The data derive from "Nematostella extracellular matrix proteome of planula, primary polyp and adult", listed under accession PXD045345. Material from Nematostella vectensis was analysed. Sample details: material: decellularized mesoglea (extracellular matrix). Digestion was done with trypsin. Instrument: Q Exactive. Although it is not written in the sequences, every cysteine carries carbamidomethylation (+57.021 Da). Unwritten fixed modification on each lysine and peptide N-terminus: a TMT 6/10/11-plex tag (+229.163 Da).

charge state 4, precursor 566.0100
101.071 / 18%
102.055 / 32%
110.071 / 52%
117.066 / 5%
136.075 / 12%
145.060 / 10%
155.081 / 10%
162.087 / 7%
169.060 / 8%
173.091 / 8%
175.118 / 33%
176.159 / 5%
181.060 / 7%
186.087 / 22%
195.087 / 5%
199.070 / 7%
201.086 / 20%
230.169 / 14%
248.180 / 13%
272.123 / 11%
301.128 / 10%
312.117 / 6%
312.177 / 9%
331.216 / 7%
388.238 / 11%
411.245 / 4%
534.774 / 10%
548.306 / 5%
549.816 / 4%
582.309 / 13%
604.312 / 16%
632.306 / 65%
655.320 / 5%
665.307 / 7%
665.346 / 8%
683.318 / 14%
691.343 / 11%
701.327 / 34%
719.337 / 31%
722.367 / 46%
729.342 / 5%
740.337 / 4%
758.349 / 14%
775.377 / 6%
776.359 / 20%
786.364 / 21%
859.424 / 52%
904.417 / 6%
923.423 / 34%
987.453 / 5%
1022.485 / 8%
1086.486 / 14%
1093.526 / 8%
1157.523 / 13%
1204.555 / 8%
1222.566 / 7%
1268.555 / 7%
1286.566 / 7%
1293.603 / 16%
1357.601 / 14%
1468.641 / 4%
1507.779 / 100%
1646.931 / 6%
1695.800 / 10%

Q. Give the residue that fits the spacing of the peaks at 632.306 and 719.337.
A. Peak-to-peak difference 87.031; matches serine (S), residue mass 87.032.

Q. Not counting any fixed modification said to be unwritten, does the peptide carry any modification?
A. Yes. Mods: oxidation on M14.

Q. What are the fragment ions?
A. y1 +R at 175.118, y2 +H at 312.177, y3 +V at 411.245, y5 +GN at 582.309, y6 +M[Oxidation] at 729.342, y7 +G at 786.364, y8 +H at 923.423, y9 +Y at 1086.486, y10 +A at 1157.523, y11 +E at 1286.566, y12 +A at 1357.601, b1 +T at 331.216, b2 +G at 388.238, b4 +DE at 632.306, b5 +S at 719.337, b6 +G at 776.359, b7 +Q at 904.417, y6-CH4SO at 665.346, y7-CH4SO at 722.367, y8-CH4SO at 859.424, y9-CH4SO at 1022.485, y10-CH4SO at 1093.526, y11-CH4SO at 1222.566, y11-H2O at 1268.555, y12-CH4SO at 1293.603, y13-NH3 at 1468.641, b5-H2O at 701.327, b6-H2O at 758.349, a4 at 604.312, a5 at 691.343, internal SG-CO at 117.066, internal SG at 145.060, internal AE-CO at 173.091, internal GQ at 186.087, internal HG at 195.087, internal AE at 201.086, internal AEA at 272.123, internal YH at 301.128, Q immonium at 101.071, E immonium at 102.055, H immonium at 110.071, Y immonium at 136.075, tag ion at 230.169

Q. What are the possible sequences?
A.
1. TGDESGQAEAYHGM[Oxidation]GNVHR [almost certain, 99%]

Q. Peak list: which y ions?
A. y1, y2, y3, y5, y6, y7, y8, y9, y10, y11 and y12.

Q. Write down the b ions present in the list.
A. b1, b2, b4, b5, b6 and b7.